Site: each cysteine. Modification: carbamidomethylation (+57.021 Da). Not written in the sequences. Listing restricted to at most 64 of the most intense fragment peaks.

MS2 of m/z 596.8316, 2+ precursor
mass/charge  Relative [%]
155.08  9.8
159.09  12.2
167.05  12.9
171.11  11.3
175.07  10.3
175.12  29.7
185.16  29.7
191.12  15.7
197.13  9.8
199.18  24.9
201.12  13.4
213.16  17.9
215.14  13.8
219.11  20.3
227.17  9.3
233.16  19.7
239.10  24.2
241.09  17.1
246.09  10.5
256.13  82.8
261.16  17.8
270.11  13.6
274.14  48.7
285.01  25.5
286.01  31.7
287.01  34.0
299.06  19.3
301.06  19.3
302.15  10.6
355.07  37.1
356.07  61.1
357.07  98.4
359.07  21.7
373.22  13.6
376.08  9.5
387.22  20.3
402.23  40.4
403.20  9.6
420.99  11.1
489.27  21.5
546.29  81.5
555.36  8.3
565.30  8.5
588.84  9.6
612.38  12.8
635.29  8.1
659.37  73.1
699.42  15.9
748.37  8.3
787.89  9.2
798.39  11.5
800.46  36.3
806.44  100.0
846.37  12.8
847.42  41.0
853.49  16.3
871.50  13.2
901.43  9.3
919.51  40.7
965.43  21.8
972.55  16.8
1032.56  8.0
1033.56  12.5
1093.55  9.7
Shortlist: {"SSVLFIGSPSAK": "99%"}
PTMs: none | Chemical formula: C54H89N13O17 | Precursor error: -1.1 ppm | Protein's organism: Aquifex aeolicus | Observed mass: 1191.649 Da | Residues the ladder does not order: P9-K12
Labelled peaks: y4 (402.23), y5 (489.27), y6 (546.29), y7 (659.37), y8 (806.44), y9 (919.51), b2 (175.07), b3 (274.14), b4 (387.22), y2-NH3 (201.12), b3-H2O (256.13)

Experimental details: The biological material was derived from Aquifex aeolicus. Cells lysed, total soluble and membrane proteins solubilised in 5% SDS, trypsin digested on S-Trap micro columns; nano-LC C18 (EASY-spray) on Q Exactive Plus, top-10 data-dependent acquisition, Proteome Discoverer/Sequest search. Digestion protease: trypsin. These are HCD spectra.